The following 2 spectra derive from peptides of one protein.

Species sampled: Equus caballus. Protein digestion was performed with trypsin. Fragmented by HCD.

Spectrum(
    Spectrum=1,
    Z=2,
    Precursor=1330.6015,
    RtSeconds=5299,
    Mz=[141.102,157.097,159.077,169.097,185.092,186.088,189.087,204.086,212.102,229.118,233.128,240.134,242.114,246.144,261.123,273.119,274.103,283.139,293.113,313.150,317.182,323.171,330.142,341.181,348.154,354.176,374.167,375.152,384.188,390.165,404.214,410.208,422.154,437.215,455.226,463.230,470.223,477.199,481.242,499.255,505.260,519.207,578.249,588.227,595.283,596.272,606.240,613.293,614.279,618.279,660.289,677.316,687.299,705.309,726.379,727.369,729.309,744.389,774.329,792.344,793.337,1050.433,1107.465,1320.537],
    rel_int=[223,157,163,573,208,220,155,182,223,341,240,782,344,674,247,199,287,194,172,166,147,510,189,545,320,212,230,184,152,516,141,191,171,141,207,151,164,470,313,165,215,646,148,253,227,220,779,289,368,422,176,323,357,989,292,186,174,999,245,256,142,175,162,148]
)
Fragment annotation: 246.144 = y2 +NL, 317.182 = y3 +A, 404.214 = y4 +S, 505.260 = y5 +T, 744.389 = y8 +PAA, 185.092 = b2 +SP, 348.154 = b3 +Y, 477.199 = b4 +E, 606.240 = b5 +E, 705.309 = b6 +V, 792.344 = b7 +S, 1050.433 = b10 +SGN, 1107.465 = b11 +G, 229.118 = y2-NH3, 726.379 = y8-H2O, 727.369 = y8-NH3, 330.142 = b3-H2O, 588.227 = b5-H2O, 687.299 = b6-H2O, 774.329 = b7-H2O, 1320.537 = b14-H2O, 157.097 = a2, 578.249 = a5, 677.316 = a6, 141.102 = int(PA-CO), 159.077 = int(SA), 169.097 = int(PA), 186.088 = int(AN), 189.087 = int(TS), 212.102 = int(NP), 233.128 = int(PY-CO), 240.134 = int(PAA), 261.123 = int(PY), 273.119 = int(SAN), 283.139 = int(NPA), 293.113 = int(YE), 313.150 = int(TNP), 341.181 = int(PAAT), 354.176 = int(NPAA), 374.167 = int(TSAN), 384.188 = int(TNPA), 390.165 = int(PYE), 422.154 = int(YEE), 499.255 = int(PAATSA), 519.207 = int(PYEE), 618.279 = int(PYEEV)
Interpretation: SPYEEVSSGNGGSSLSYTNPAATSANL [near certain]

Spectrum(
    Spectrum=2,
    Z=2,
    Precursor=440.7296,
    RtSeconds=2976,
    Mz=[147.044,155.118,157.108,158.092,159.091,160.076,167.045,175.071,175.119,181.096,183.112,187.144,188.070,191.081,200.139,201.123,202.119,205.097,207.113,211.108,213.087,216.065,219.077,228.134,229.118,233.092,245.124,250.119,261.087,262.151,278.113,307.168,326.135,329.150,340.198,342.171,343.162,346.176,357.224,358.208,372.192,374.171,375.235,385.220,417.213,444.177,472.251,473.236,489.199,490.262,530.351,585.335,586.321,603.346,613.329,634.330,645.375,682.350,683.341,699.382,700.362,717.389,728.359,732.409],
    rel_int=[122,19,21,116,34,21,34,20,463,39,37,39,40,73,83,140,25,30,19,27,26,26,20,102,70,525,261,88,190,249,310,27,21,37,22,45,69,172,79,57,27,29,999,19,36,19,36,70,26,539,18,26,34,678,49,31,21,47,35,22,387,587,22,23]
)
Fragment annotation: 175.119 = y1 +R, 262.151 = y2 +S, 375.235 = y3 +I, 490.262 = y4 +D, 603.346 = y5 +L, 717.389 = y6 +N, 278.113 = b2 +YN, 157.108 = y1-H2O, 158.092 = y1-NH3, 245.124 = y2-NH3, 357.224 = y3-H2O, 358.208 = y3-NH3, 472.251 = y4-H2O, 473.236 = y4-NH3, 585.335 = y5-H2O, 586.321 = y5-NH3, 699.382 = y6-H2O, 700.362 = y6-NH3, 261.087 = b2-NH3, 374.171 = b3-NH3, 489.199 = b4-NH3, 250.119 = a2, 183.112 = int(IS-H2O), 200.139 = int(NL-CO), 201.123 = int(IS), 228.134 = int(NL), 229.118 = int(LD), 343.162 = int(NLD)
Interpretation: YNLDISR [near certain]

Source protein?
Mucin-1 (MUC1, A0A9L0TKZ3).

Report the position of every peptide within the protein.
YNLDISR (698-704), SPYEEVSSGNGGSSLSYTNPAATSANL (793-819).

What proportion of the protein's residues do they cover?
Residue count: 34 covered of 819 total (4%).